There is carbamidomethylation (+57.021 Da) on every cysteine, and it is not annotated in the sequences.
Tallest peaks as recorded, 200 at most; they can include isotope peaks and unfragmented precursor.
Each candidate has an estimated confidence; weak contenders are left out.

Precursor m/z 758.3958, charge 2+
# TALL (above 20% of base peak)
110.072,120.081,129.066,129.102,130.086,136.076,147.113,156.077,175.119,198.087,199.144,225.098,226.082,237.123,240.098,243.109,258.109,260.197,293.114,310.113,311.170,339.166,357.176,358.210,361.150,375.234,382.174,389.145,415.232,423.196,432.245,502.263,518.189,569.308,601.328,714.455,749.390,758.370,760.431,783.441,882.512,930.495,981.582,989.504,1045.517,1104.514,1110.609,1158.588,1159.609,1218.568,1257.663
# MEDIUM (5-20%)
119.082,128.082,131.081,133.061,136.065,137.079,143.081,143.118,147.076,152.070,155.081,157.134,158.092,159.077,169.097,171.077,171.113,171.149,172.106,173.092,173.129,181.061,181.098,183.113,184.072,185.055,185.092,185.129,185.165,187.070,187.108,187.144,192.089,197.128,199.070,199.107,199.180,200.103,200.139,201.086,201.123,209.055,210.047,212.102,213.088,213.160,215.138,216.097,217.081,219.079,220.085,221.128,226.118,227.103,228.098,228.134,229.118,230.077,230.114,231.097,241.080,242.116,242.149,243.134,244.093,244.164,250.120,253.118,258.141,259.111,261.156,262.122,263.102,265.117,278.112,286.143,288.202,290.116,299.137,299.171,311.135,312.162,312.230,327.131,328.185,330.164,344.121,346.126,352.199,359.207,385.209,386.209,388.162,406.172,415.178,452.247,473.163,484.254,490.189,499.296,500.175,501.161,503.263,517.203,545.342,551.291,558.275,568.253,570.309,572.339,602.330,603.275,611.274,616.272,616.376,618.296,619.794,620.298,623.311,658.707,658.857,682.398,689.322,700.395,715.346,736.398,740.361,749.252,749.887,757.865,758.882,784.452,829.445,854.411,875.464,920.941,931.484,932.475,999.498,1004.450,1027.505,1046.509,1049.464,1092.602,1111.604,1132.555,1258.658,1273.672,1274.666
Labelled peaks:
147.113: y1
260.197: y2
432.245: y4
569.308: y5
682.398: y6
783.441: y7
882.512: y8
981.582: y9
1110.609: y10
1273.672: y11
243.109: b2
406.172: b3
129.102: y1-H2O
130.086: y1-NH3
551.291: y5-H2O
1092.602: y10-H2O
225.098: b2-H2O
226.082: b2-NH3
388.162: b3-H2O
389.145: b3-NH3
517.203: b4-H2O
518.189: b4-NH3
616.272: b5-H2O
715.346: b6-H2O
619.794: b11-H2O²⁺
749.390: precursor-H2O²⁺
310.113: HGD internal
328.185: EVV internal
352.199: TIH internal
423.196: IHGD internal
110.072: imm(H)
136.076: imm(Y)
137.079: imm(Y) isotope
570.309: y5 isotope
620.298: b11-H2O²⁺ isotope
749.887: precursor-H2O²⁺ isotope
1111.604: y10 isotope
1274.666: y11 isotope
Call: QNYEVVTIHGDLK [99%]
Modifications: none | Formula: C67H106N18O22 | Theoretical neutral mass: 1514.7729 Da | Precursor error: +2.7 ppm | Protein: ATP-dependent RNA helicase laf-1 (laf-1, D0PV95) | Taxon: Caenorhabditis elegans | Measured neutral mass: 1514.777 Da

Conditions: The study covers Caenorhabditis elegans and Homo sapiens. Peptides were generated by digestion with trypsin. The spectra come from Q Exactive HF, and fragmentation was by HCD.